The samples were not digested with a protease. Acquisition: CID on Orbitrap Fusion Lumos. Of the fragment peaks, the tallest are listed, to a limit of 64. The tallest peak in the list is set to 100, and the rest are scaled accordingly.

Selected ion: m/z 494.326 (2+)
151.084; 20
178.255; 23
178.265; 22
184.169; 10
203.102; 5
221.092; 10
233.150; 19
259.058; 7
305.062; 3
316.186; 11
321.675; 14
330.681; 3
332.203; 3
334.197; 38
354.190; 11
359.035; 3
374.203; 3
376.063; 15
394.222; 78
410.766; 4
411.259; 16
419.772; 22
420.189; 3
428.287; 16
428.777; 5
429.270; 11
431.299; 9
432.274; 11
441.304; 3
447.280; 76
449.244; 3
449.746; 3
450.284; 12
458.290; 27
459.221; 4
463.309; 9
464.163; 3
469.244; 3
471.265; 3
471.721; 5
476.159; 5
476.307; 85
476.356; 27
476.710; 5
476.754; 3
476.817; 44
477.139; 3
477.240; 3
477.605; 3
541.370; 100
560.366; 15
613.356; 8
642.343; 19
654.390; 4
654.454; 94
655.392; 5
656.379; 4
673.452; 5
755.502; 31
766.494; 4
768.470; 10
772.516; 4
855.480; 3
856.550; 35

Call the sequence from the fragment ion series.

The precursor is at m/z 494.326, its charge is 2+, and its neutral mass is 986.637 Da.

In the y series, reading runs from the C-terminus and begins at water plus a proton (19.018):
y2 233.150: +214.132 = possibly L/I + T (order not shown)
y3 334.197: +101.047 = T
y4 447.280: +113.083 = L/I
y5 560.366: +113.086 = L/I
y6 673.452: +113.086 = L/I
y7 772.516: +99.064 = V
From the last y ion up to MH+: 215.13 = possibly K + S (order not shown)

From the N-terminus, the b series, with one proton (1.007) as its origin:
b? 428.287: +427.280 = an unassigned stretch
b? 541.370: +113.083 = L/I
b? 654.454: +113.084 = L/I
b? 755.502: +101.048 = T
b? 856.550: +101.048 = T
Gap from the last b ion to MH+ - H2O: 113.08 = L/I

Combined: (215.13 Da)VLLLTTL. These steps give only the mass of each gap. Read L as L or I.

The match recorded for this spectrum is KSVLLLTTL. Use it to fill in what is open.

215.13 Da is KS, whose residues add up to 215.127.
The whole peptide comes to 986.638 Da, against 986.637 measured.

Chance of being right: 0.99
Fragment assignments: {"TT internal": 203.102, "y2": 233.150, "y3-H2O": 316.186, "y3": 334.197, "b4-NH3": 411.259, "b8-H2O++": 419.772, "b4": 428.287, "b8++": 428.777, "y4-H2O": 429.270, "LLLT internal": 441.304, "y4": 447.280, "b5": 541.370, "y5": 560.366, "b6": 654.454, "y6": 673.452, "b7": 755.502, "y7": 772.516, "b8": 856.550}